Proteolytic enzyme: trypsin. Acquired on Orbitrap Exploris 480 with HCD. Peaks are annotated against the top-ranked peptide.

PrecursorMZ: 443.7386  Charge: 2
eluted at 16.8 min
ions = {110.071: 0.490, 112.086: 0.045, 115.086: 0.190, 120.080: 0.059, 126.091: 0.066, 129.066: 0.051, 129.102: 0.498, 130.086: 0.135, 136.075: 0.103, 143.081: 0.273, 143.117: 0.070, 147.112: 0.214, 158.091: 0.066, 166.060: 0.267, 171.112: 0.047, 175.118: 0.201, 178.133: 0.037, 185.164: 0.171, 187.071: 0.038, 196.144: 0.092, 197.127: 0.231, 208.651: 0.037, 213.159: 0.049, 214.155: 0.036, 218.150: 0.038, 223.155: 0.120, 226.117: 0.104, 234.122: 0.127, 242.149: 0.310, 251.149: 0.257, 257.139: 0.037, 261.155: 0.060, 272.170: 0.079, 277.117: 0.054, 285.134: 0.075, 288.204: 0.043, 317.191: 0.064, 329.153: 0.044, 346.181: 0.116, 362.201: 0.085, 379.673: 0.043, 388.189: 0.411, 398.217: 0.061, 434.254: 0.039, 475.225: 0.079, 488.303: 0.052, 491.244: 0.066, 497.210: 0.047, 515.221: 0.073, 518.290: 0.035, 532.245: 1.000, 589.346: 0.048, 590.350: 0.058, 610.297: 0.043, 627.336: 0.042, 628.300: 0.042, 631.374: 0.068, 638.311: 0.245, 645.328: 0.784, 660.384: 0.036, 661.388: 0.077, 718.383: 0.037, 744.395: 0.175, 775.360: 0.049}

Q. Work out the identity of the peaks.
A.
  532.25 y5
  645.33 y6
  242.15 b3
  143.08 b2
  638.31 b7-NH3
  175.12 y1
  115.09 a2
  744.40 y7
  185.16 internal VL-CO
  346.18 y3
  475.23 y4
  515.22 y5-NH3
  143.12 internal AV-CO
  158.09 y1-NH3
  213.16 internal VL
  171.11 internal AV
  112.09 imm. R-NH3
  329.15 y3-NH3
  628.30 y6-NH3
  187.07 internal GE
  214.16 a3

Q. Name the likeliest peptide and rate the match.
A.
- AAVLGENGR, 0.99